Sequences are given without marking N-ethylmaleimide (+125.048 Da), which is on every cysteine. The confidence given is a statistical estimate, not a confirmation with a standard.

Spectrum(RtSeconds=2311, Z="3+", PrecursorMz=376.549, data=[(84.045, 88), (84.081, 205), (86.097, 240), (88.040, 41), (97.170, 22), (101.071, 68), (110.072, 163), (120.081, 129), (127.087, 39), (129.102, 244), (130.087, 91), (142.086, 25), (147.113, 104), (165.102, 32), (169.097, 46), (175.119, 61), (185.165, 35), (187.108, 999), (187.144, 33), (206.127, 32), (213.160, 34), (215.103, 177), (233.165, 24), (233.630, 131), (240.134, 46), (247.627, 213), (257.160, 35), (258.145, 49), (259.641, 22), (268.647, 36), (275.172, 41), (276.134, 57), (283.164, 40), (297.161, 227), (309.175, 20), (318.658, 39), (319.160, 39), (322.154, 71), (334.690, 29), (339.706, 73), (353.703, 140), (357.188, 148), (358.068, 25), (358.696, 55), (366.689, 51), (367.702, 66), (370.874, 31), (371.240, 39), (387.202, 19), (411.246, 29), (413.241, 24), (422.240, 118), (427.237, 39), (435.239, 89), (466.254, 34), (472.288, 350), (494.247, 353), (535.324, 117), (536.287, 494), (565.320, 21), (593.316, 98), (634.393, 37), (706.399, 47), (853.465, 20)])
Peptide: RAEHVIFQK
Certainty: 0.99
Molecular formula: C51H82N16O13
Monoisotopic mass: 1126.6247 Da
Explained intensity: 47%
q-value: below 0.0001
Protein match: Protein mahjong (mahj, Q9W2F2)
Interpreted peaks: y1 = 147.113 | y2 = 275.172 | y3 = 422.240 | y4 = 535.324 | y5 = 634.393 | b3 = 357.188 | b4 = 494.247 | b4^2 = 247.627 | b5 = 593.316 | b5^2 = 297.161 | b6 = 706.399 | b6^2 = 353.703 | b7 = 853.465 | b7^2 = 427.237 | y1-H2O = 129.102 | y1-NH3 = 130.087 | y2-H2O = 257.160 | y2-NH3 = 258.145 | a4 = 466.254 | a5 = 565.320 | p-NH3^3 = 370.874 | E-H2O immonium = 84.045 | K-NH3 immonium = 84.081 | L/I immonium = 86.097 | Q immonium = 101.071 | H immonium = 110.072 | F immonium = 120.081

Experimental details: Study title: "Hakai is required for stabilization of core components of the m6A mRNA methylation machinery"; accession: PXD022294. The specimen is from Drosophila melanogaster. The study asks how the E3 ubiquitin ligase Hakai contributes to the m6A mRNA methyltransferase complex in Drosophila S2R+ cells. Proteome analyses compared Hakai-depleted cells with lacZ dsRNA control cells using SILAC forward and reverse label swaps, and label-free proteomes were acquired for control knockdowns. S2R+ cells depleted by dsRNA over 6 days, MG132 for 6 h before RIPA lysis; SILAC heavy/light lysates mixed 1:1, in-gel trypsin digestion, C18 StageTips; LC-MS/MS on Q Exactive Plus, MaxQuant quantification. Conditions of this sample: strain: S2R+; material: cells; genotype: control knockdown (lacZ dsRNA). For digestion, trypsin was used. These are HCD spectra acquired on Q Exactive Plus.